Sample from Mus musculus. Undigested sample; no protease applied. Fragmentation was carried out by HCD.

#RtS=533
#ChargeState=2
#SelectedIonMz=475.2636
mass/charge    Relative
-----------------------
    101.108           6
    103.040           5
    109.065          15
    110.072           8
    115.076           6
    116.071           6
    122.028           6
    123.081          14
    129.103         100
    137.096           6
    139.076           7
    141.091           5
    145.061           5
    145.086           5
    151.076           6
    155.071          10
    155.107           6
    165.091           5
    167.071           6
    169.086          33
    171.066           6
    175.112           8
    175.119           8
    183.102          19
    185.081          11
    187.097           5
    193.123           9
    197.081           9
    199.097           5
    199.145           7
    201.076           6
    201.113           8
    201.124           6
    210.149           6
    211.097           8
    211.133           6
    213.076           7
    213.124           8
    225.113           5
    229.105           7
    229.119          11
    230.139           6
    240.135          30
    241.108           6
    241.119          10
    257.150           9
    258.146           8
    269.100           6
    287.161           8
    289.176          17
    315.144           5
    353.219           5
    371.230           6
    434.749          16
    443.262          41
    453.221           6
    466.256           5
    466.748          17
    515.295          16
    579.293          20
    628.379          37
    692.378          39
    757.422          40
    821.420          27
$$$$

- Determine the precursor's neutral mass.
  Computed: 948.513 Da. Method: (m/z − 1.00728) × 2.

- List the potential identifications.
  KELGTVM[Oxidation]R - near certain

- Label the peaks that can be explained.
    101.108 a1
  175.119 y1
  240.135 b2-18
  241.119 b2-17
  258.146 b2
  353.219 b3-18
  371.230 b3
  443.262 precursor-64(2+)
  466.256 precursor-18(2+)
  466.748 precursor-17(2+)
  515.295 y5-64
  579.293 y5
  628.379 y6-64
  692.378 y6
  757.422 y7-64
  821.420 y7

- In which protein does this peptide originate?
  Calmodulin-1 (Calm1, P0DP26), residues 31 to 38; it is shared, with other genes numbering 2.

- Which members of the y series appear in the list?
  y1, y5, y6 and y7.

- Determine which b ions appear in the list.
  b2 and b3.